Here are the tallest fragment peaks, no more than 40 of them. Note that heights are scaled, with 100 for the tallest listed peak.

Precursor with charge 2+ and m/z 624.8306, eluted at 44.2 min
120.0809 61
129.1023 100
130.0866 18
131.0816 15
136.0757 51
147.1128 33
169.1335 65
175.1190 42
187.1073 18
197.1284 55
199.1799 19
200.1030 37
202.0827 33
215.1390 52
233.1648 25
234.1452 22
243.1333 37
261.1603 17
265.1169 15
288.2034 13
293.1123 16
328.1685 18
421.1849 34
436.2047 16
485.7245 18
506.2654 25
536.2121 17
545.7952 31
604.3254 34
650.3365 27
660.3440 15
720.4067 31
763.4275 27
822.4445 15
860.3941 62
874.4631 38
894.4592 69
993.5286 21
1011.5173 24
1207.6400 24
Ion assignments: 129.1023 y1-H2O, 130.0866 y1-NH3, 131.0816 a2, 147.1128 y1, 234.1452 y2, 328.1685 int(PVM), 436.2047 y4, 545.7952 y10++, 650.3365 y6, 763.4275 y7, 894.4592 y8, 993.5286 y9
Candidates, best first:
- SAPVMLTLSDSK, 0.99
Formula: C53H93N13O19S; Precursor error: +2.8 ppm; Intensity explained: 31%; Backbone bonds with an ion: 8 of 11; Taxon: Homo sapiens; Measured neutral mass: 1247.647 Da

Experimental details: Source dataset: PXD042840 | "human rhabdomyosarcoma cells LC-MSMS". The sample was prepared from Homo sapiens. The sample: strain: RD cell line; EV-A71 strain H; material: cells; medium: DMEM with 2% FBS; treatment: EV-A71 infection + Pien Tze Huang; dose: 20 µg/mL Pien Tze Huang; MOI 0.01; time: 24 h. enzyme=trypsin. How were the spectra acquired? On Q Exactive HF, using HCD.